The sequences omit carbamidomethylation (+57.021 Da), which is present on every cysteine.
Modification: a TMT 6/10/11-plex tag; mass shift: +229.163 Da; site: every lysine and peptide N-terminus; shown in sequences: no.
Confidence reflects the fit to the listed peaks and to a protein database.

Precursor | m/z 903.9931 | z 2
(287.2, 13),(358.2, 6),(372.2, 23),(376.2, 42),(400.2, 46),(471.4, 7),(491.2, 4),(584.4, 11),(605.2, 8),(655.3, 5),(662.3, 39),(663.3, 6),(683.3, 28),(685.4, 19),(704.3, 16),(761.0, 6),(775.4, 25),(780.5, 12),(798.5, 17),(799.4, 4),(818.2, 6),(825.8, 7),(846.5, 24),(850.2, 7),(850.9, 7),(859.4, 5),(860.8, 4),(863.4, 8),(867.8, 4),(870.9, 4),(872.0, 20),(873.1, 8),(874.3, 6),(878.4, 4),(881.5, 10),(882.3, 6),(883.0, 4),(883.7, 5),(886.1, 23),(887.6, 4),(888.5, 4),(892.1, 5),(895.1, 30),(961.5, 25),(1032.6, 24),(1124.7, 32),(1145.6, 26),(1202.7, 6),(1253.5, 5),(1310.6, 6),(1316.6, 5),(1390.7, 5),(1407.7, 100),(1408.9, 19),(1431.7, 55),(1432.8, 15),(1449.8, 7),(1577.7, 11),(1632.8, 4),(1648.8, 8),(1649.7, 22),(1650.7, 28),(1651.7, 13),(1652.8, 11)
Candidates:
  GLPGEYWLGNDK (very high)
Elemental formula: C78[13C]8H129N17[15N]2O23
Monoisotopic mass: 1805.9718 Da
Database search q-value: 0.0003
Taxon: Homo sapiens
Measured neutral mass: 1805.972 Da
Residues the ladder does not order: none
Assigned peaks: 1407.7 = y(10) | 1431.7 = b(11) | 400.2 = b(2) | 376.2 = y(1) | 662.3 = y(4) | 1124.7 = y(7) | 895.1 = precursor-18(2+) | 683.3 = b(5) | 1145.6 = b(8) | 961.5 = y(6) | 775.4 = y(5) | 1032.6 = b(7) | 846.5 = b(6) | 372.2 = a(2) | 704.3 = y(10)(2+) | 1432.8 = b(11) iso1 | 287.2 = b(1) | 605.2 = y(3) | 1202.7 = b(9) | 1310.6 = y(9) | 761.0 = y(11)(2+) | 663.3 = y(4) iso1 | 358.2 = y(1)-18 | 1316.6 = b(10) | 1390.7 = y(10)-17 | 1253.5 = y(8) | 491.2 = y(2)

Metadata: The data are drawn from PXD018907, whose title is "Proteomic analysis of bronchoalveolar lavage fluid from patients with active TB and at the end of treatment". The biological material was derived from Homo sapiens. Conditions of this sample: material: bronchoalveolar lavage fluid supernatant; mixed groups: active TB pretreatment and end of treatment in one TMT set; extract: albumin and IgG depleted, C18 StageTip fractionated peptides; fraction: fraction 5. The digest was prepared with trypsin. Tandem mass spectra were obtained on Orbitrap Fusion Lumos by means of CID fragmentation. Fragment m/z values are accurate only to about 0.5.